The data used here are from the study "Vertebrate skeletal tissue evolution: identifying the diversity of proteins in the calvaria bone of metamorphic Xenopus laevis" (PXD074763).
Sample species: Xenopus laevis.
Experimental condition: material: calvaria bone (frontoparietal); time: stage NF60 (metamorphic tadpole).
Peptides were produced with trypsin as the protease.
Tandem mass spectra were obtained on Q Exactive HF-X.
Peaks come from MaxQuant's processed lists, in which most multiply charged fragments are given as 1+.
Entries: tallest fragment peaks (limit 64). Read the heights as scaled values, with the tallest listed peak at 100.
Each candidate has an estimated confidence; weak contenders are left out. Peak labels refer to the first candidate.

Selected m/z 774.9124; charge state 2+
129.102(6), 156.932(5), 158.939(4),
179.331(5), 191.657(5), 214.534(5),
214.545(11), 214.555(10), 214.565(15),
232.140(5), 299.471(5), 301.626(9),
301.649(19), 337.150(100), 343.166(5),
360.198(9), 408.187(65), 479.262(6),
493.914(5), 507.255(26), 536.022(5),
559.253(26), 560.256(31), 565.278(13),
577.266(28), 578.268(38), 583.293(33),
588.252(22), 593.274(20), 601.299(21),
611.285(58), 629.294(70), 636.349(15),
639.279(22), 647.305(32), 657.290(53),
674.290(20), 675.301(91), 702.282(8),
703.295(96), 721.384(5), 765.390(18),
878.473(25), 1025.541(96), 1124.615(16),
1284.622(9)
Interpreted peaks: 232.140: y2 +GR, 360.198: y3 +Q, 636.349: y5 +YI, 765.390: y6 +E, 878.473: y7 +L, 1025.541: y8 +F, 1124.615: y9 +V, 337.150: b3-NH3, 408.187: b4-NH3, 507.255: b5-NH3
Proposed peptides:
1) QPQAVFLEYIQGR (almost certain, 99%)
Formula: C71H109N19O20
Error: +0.4 ppm
Matched intensity: 31%
Bond coverage: 7 of 12
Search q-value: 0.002